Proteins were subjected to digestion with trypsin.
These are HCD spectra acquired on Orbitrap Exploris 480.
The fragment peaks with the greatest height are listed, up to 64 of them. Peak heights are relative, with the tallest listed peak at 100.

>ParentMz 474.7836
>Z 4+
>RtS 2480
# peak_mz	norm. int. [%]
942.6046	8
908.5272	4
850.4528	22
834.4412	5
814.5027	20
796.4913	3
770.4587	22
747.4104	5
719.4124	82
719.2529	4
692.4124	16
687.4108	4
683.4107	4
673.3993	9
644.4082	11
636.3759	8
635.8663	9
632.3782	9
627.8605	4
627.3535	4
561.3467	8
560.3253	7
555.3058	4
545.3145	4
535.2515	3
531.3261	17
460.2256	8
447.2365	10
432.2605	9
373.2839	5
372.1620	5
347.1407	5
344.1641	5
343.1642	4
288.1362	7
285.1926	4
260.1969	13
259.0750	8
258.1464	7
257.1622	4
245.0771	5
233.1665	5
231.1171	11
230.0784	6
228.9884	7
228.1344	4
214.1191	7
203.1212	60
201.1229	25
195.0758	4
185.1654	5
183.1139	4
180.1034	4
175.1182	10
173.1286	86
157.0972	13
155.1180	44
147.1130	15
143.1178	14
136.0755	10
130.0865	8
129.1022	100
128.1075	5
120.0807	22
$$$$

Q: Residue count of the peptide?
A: Residues: 18.

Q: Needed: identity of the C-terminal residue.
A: K, lysine.

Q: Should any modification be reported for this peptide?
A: None to report.

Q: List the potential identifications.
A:
1. TVGVGVINDVKPSKIEIK | 0.99

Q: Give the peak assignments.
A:
129.1022,y1-H2O
130.0865,y1-NH3
147.1130,y1
173.1286,a2
183.1139,b2-H2O
201.1229,b2
214.1191,internal-GVG
258.1464,b3
260.1969,y2
343.1642,internal-IND
627.3535,y11-NH3 2+
627.8605,y11-NH3 2+ iso1
635.8663,y11 2+
683.4107,y12-H2O 2+
692.4124,y12 2+
770.4587,y14 2+
796.4913,y7-H2O
814.5027,y7
942.6046,y8

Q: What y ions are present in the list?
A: y1, y2, y7, y8, y11, y12 and y14.

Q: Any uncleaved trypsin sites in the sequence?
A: Yes; the enzyme missed 1, after K14.

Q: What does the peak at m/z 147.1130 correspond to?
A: The peak at m/z 147.1130 is the ion y1, which here means the last residue (K), charge 1+.